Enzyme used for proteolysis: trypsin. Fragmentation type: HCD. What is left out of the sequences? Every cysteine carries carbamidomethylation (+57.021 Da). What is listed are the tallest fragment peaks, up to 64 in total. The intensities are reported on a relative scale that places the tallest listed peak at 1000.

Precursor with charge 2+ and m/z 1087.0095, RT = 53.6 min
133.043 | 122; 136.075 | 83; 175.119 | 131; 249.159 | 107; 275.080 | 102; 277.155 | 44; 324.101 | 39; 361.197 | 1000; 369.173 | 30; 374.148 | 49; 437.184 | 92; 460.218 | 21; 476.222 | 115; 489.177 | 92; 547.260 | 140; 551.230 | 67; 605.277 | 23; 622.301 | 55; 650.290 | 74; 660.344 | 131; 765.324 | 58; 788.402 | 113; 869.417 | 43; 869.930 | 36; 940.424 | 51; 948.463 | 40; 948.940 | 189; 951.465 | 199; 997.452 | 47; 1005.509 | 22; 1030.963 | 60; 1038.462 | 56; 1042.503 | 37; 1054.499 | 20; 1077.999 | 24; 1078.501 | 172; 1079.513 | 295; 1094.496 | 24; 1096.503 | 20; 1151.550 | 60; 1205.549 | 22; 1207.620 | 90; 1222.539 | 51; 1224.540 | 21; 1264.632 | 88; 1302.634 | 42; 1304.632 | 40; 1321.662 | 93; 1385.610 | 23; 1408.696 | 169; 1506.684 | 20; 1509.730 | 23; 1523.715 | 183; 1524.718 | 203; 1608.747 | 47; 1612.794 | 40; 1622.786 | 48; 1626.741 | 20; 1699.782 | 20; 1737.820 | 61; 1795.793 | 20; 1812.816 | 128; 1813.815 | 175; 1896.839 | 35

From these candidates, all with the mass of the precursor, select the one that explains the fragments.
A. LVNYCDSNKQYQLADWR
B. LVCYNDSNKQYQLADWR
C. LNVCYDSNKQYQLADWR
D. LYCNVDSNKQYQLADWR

D - LYCNVDSNKQYQLADWR. Number of matched b and y ions: 19 for A, 19 for B, 19 for C and 25 for D.

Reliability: near certain, 99%
Marked peaks: imm(C(cam)) (133.04), imm(Y) (136.08), y1 (175.12), a2 (249.16), internal CN (275.08), b2 (277.16), internal YC (324.10), y2 (361.20), internal CNV (374.15), b3 (437.18), y3 (476.22), internal CNVD (489.18), y4 (547.26), b4 (551.23), a5 (622.30), b5 (650.29), y5 (660.34), b6 (765.32), y6 (788.40), y15-NH3++ (940.42), y15++ (948.94), y7 (951.47), parent-H2O++ (1078.00), parent-NH3++ (1078.50), y8 (1079.51), b9 (1094.50), y9 (1207.62), b10 (1222.54), y10-NH3 (1304.63), y10 (1321.66), b11 (1385.61), y11 (1408.70), y12-NH3 (1506.68), y12 (1523.72), y12 iso1 (1524.72), b13-H2O (1608.75), y13 (1622.79), b13 (1626.74), b15-NH3 (1795.79), b15 (1812.82), b15 iso1 (1813.82), y15 (1896.84)